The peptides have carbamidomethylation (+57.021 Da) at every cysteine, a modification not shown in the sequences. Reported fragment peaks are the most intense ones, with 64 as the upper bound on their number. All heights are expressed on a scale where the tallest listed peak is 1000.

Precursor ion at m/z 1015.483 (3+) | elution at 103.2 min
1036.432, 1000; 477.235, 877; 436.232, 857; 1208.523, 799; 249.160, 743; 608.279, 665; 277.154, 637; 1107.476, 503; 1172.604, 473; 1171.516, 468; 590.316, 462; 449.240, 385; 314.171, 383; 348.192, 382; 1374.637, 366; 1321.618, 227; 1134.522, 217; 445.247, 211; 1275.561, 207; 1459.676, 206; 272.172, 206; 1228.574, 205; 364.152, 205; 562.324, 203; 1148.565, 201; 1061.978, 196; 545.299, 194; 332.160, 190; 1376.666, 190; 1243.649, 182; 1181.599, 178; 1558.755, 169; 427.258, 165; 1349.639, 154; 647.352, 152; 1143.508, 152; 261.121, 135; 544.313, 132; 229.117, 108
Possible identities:
1. IYAEILGYGLSGDAYHITAPSEDGDGGFR	90%
Modifications: none
Elemental formula: C136H198N34O46
Calculated monoisotopic mass: 3043.4199 Da
Explained intensity: 67%
Backbone bonds with an ion: 11 of 28
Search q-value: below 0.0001
Organism: Paracoccus denitrificans
Neutral mass: 3043.427 Da
Order taken from the database: I1-Y2, G7-H16, P20-D23, G24-D25, G26-R29
Annotated peaks: 1036.432 y10; 477.235 b4; 436.232 y4; 1208.523 y12; 249.160 a2; 608.279 y6; 277.154 b2; 1107.476 y11; 1171.516 y23(2+); 590.316 b5; 449.240 a4; 314.171 int AEI; 348.192 b3; 1321.618 y13; 364.152 int YAE; 562.324 a5; 427.258 int AEIL

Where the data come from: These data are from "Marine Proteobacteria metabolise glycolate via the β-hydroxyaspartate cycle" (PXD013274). The sample material stems from Paracoccus denitrificans PD1222. Recorded for this sample: strain: PD1222; material: cells; time: mid-exponential phase; extract: SDS lysate, tryptic peptides (SP3). Proteolysis was carried out with trypsin. Instrument: Q Exactive.